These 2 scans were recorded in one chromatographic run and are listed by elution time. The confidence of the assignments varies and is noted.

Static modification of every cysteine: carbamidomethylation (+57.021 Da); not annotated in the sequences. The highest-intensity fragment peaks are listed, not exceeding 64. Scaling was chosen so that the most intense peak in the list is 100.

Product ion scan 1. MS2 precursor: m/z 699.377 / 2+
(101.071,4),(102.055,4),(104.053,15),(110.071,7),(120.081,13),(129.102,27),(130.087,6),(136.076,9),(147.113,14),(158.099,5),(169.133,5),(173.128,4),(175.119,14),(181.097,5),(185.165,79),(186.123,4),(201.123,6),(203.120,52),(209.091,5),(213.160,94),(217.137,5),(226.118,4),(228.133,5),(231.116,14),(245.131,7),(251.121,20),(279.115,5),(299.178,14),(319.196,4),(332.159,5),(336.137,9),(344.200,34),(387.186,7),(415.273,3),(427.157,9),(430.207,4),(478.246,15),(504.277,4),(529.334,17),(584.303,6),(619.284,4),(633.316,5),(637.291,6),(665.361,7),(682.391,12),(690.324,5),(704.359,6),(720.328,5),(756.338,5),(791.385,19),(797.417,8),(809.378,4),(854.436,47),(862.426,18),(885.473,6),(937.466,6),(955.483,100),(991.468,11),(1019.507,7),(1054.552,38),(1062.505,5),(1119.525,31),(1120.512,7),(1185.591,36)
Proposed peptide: VIMVTGDH[Oxidation]PITAK [moderate, 75%]
Fragment annotation:
955.483,y9
213.160,b2
185.165,a2
203.120,MV-CO internal
854.436,y8
1054.552,y10
1185.591,y11
344.200,b3
129.102,y1-H2O
529.334,y5
478.246,y9^2
104.053,imm(M)
231.116,MV internal
147.113,y1
682.391,y6
427.157,TGDH[Oxidation] internal
797.417,y7
665.361,y6-NH3
110.071,imm(H)
245.131,IM internal
201.123,y2-NH3
130.087,y1-NH3
937.466,y9-H2O
217.137,IM-CO internal
319.196,y3

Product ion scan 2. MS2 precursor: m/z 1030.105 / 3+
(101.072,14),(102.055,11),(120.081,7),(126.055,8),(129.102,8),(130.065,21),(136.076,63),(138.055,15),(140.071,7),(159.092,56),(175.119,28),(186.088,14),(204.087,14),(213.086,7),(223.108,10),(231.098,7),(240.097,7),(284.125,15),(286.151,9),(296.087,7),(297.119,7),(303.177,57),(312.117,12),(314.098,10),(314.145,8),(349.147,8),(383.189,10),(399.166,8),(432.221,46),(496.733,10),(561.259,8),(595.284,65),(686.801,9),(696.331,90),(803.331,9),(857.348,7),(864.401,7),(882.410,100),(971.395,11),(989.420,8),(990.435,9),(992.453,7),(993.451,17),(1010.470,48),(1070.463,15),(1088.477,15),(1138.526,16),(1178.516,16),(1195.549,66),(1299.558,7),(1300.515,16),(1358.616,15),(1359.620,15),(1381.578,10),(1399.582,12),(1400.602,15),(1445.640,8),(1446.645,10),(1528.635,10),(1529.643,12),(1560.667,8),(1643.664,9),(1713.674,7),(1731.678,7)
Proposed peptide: ETWDDRWVN[Ammonia-loss]DVEDSYGQQWTYEQR [moderate, 70%]
Fragment annotation:
882.410,y6
696.331,y5
1195.549,y9
595.284,y4
136.076,imm(Y)
303.177,y2
159.092,imm(W)
1010.470,y7
432.221,y3
175.119,y1
993.451,y7-NH3
1178.516,y9-NH3
1300.515,b10
1138.526,y8
1088.477,b8
1359.620,y10+i
1070.463,b8-H2O
1358.616,y10
101.072,imm(Q)
186.088,GQ internal
1529.643,b12+i
312.117,VN[Ammonia-loss]D internal
1399.582,b11
971.395,b7-H2O
102.055,a1
1446.645,y11+i
1528.635,b12
1381.578,b11-H2O
496.733,y7-H2O^2
286.151,y2-NH3
803.331,b6
1643.664,b13
314.145,GQQ internal
561.259,y8-NH3^2
1445.640,y11
1560.667,y12
989.420,b7
399.166,b3-H2O
213.086,b2-H2O
231.098,b2
992.453,y7-H2O
1713.674,b14-NH3
864.401,y6-H2O

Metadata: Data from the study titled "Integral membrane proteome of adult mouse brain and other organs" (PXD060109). Sample source (organism): Mus musculus. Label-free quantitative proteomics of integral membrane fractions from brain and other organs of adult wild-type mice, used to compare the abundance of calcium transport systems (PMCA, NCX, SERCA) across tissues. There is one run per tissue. Recorded for this sample: genotype: wild type; material: kidney; extract: integral membrane fraction (carbonate-extracted); time: adult. Digested with trypsin.